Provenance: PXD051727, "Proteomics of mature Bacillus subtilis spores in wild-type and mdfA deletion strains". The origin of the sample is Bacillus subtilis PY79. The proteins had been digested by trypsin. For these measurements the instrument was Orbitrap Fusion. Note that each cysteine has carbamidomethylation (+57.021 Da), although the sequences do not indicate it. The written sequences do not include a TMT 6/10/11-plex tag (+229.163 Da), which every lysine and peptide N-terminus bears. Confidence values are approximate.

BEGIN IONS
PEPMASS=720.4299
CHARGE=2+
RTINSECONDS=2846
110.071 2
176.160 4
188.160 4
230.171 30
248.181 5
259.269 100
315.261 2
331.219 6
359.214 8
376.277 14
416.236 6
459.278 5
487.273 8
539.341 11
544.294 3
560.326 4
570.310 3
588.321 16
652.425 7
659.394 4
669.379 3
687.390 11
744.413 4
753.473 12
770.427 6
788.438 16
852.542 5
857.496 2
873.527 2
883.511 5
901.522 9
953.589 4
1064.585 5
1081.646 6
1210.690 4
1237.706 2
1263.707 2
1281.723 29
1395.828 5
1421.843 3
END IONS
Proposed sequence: EGATVTLYK
Reliability: 0.99
Molecular formula: C60[13C]8H112N12[15N]2O19 | Error: +1.1 ppm | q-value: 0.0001 | Precursor neutral mass: 1438.845 Da | Order not shown by the fragments: none
Matched peaks: 230.171 tag ion, 331.219 a1, 359.214 b1, 376.277 y1, 416.236 b2, 459.278 a3, 487.273 b3, 539.341 y2, 560.326 a4, 570.310 b4-H2O, 588.321 b4, 652.425 y3, 659.394 a5, 669.379 b5-H2O, 687.390 b5, 753.473 y4, 770.427 b6-H2O, 788.438 b6, 852.542 y5, 873.527 a7, 883.511 b7-H2O, 901.522 b7, 953.589 y6, 1064.585 b8, 1081.646 y8